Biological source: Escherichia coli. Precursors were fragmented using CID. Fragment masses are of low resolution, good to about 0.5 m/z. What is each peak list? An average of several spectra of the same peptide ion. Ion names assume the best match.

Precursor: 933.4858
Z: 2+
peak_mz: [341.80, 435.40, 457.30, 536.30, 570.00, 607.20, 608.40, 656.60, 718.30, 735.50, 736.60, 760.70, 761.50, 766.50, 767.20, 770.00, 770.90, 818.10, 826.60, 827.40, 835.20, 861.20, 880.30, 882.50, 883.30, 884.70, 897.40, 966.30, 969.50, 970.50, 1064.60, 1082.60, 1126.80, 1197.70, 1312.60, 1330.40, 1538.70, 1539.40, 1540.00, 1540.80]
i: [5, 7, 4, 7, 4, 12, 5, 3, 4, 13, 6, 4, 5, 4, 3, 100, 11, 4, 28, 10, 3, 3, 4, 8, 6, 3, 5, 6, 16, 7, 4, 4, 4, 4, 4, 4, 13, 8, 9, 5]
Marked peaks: [(435.40, "y3 +FIR"), (607.20, "y5 +AT"), (735.50, "y6 +Q"), (882.50, "y7 +F"), (969.50, "y8 +S"), (1082.60, "y9 +L"), (1197.70, "y10 +D"), (1538.70, "y13 +PED"), (770.00, "y13++"), (826.60, "y14++ +L"), (897.40, "b8"), (718.30, "y6-NH3"), (1064.60, "y9-H2O"), (736.60, "y6 13C"), (970.50, "y8 13C")]
Proposed peptide: ITLPEDDLSFQATFIR (almost certain)
Elemental formula: C85H132N20O27; Share of listed intensity explained: 64%; Cleavages seen: 9 of 15; Protein: Anaerobic glycerol-3-phosphate dehydrogenase subunit A (glpA, P0A9C0); Stretches of unproven order: I1-T2, P4-D6, A12-T13, F14-R16